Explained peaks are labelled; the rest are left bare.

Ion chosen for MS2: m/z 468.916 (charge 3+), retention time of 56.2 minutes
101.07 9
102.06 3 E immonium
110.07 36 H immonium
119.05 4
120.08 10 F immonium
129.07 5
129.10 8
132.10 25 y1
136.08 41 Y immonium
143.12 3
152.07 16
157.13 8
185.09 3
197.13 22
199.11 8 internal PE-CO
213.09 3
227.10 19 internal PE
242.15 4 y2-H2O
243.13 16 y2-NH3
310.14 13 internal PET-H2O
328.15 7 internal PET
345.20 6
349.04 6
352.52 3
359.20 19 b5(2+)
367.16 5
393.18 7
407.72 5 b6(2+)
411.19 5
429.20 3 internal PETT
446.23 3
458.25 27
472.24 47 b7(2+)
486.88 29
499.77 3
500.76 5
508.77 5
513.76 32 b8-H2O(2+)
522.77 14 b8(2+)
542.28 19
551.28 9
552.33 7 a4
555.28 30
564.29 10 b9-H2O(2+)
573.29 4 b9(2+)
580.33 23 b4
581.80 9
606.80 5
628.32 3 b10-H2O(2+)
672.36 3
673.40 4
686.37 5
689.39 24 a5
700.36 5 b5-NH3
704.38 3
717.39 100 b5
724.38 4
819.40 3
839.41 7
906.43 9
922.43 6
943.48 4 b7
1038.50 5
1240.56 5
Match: RIFYHPETTQL
ID confidence: 99%
Bonds covered: 7 of 10 | Taxon: Homo sapiens

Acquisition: Species of origin: Homo sapiens. Recorded for this sample: extract: MHC class I immunoprecipitated peptides. The peptides went into the measurement without being digested by a protease. The instrument in this experiment was orbitrap.